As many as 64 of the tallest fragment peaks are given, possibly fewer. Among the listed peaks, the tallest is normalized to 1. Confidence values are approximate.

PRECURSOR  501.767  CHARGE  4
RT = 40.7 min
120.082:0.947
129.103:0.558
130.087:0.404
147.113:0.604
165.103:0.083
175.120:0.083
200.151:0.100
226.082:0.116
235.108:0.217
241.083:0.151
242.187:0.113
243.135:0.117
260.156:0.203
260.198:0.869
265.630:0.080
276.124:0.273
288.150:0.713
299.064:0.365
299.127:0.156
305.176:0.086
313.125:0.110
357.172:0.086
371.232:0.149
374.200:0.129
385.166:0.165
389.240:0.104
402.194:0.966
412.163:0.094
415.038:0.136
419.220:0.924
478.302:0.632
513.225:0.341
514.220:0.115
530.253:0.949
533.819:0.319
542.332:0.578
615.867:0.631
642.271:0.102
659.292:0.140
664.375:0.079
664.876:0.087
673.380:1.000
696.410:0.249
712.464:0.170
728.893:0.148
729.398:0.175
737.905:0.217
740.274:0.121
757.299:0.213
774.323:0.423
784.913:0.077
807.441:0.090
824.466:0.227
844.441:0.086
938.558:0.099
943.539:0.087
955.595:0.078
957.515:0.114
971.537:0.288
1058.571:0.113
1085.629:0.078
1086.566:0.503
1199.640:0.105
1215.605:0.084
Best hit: RMNQEDFQSRPILELK
Reliability: very high, 99%
PTMs: none
Intensity explained: 70%
Source protein: Engulfment and cell motility protein 1 (ELMO1, Q92556)
Protein's organism: Homo sapiens
Order not fixed by the main ion series: R1-M2, S9-R10, P11-L13
Assignments:
120.082:0.947 "immonium F"
129.103:0.558 "y1-H2O"
130.087:0.404 "y1-NH3"
147.113:0.604 "y1"
165.103:0.083 "?"
175.120:0.083 "?"
200.151:0.100 "?"
226.082:0.116 "?"
235.108:0.217 "?"
241.083:0.151 "?"
242.187:0.113 "y2-H2O"
243.135:0.117 "int LE"
260.156:0.203 "a2"
260.198:0.869 "y2"
265.630:0.080 "b4++"
276.124:0.273 "?"
288.150:0.713 "b2"
299.064:0.365 "?"
299.127:0.156 "?"
305.176:0.086 "?"
313.125:0.110 "?"
357.172:0.086 "?"
371.232:0.149 "y3-H2O"
374.200:0.129 "a3"
385.166:0.165 "b3-NH3"
389.240:0.104 "y3"
402.194:0.966 "b3"
412.163:0.094 "?"
415.038:0.136 "?"
419.220:0.924 "?"
478.302:0.632 "y8++"
513.225:0.341 "b4-NH3"
514.220:0.115 "?"
530.253:0.949 "b4"
533.819:0.319 "y9-NH3++"
542.332:0.578 "y9++"
615.867:0.631 "y10++"
642.271:0.102 "b5-NH3"
659.292:0.140 "b5"
664.375:0.079 "y11-H2O++"
664.876:0.087 "y11-H2O++ 13C"
673.380:1.000 "y11++"
696.410:0.249 "?"
712.464:0.170 "y6"
728.893:0.148 "y12-H2O++"
729.398:0.175 "y12-H2O++ 13C"
737.905:0.217 "y12++"
740.274:0.121 "?"
757.299:0.213 "b6-NH3"
774.323:0.423 "b6"
784.913:0.077 "?"
807.441:0.090 "?"
824.466:0.227 "?"
844.441:0.086 "?"
938.558:0.099 "?"
943.539:0.087 "?"
955.595:0.078 "y8"
957.515:0.114 "?"
971.537:0.288 "?"
1058.571:0.113 "?"
1085.629:0.078 "?"
1086.566:0.503 "?"
1199.640:0.105 "?"
1215.605:0.084 "?"

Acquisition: The sample was prepared from Homo sapiens. Peptide fragmentation: HCD.